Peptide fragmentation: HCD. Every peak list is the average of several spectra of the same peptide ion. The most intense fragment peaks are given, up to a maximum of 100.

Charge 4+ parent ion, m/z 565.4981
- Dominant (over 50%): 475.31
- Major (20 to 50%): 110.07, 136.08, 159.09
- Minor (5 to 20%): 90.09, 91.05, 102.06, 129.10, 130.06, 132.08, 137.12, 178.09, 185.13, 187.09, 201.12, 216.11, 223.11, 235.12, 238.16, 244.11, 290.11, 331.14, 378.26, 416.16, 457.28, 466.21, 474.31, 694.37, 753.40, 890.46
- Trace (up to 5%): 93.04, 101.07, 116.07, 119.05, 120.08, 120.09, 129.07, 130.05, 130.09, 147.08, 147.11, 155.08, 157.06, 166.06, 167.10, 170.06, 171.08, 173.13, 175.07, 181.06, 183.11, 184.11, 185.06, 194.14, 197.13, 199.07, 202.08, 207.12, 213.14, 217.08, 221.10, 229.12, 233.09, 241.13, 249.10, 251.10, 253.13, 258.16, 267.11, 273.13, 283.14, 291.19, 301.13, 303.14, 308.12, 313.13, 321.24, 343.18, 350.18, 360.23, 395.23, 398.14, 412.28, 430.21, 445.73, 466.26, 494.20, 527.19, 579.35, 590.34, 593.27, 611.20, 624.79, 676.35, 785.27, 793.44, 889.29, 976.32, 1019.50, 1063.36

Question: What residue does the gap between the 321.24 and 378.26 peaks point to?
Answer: The difference is 57.02, which corresponds to glycine (G), residue mass 57.02.

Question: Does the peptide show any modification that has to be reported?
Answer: Yes, it bears a heavy SILAC label on K18 and a heavy SILAC label on R19.

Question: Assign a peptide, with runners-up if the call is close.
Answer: YSGWVESSDNDEHYDPGK(+8)R(+10), 0.99

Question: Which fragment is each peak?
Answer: 185.13: y(1), 321.24: y(2), 378.26: y(3), 475.31: y(4), 238.16: y(4)++, 590.34: y(5), 753.40: y(6), 890.46: y(7), 445.73: y(7)++, 1019.50: y(8), 624.79: y(10)++, 251.10: b(2), 308.12: b(3), 494.20: b(4), 593.27: b(5), 233.09: b(2)-H2O, 290.11: b(3)-H2O, 223.11: a(2), 466.21: a(4), 147.08: int. SS-CO, 155.08: int. PG, 157.06: int. SS-H2O, 175.07: int. SS, 194.14: int. GK(+8), 199.07: int. ES-H2O, 201.12: int. VE-CO, 216.11: int. GW-CO, 217.08: int. ES, 229.12: int. VE, 244.11: int. GW, 249.10: int. EH-H2O, 267.11: int. EH, 273.13: int. HY-CO, 291.19: int. PGK(+8), 301.13: int. HY, 313.13: int. SGW-H2O, 331.14: int. SGW, 343.18: int. GWV, 416.16: int. HYD, 430.21: int. SGWV, 102.06: Imm-E, 110.07: Imm-H, 136.08: Imm-Y, 159.09: Imm-W

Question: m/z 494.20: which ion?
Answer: The m/z 494.20 peak is b(4), meaning the first 4 residues (YSGW), charge 1+.

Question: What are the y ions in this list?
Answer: y1, y2, y3, y4, y5, y6, y7, y8 and y10.

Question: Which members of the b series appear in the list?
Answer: b2, b3, b4 and b5.

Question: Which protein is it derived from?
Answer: Protease 7 (ompT, P09169), residues 220 to 238.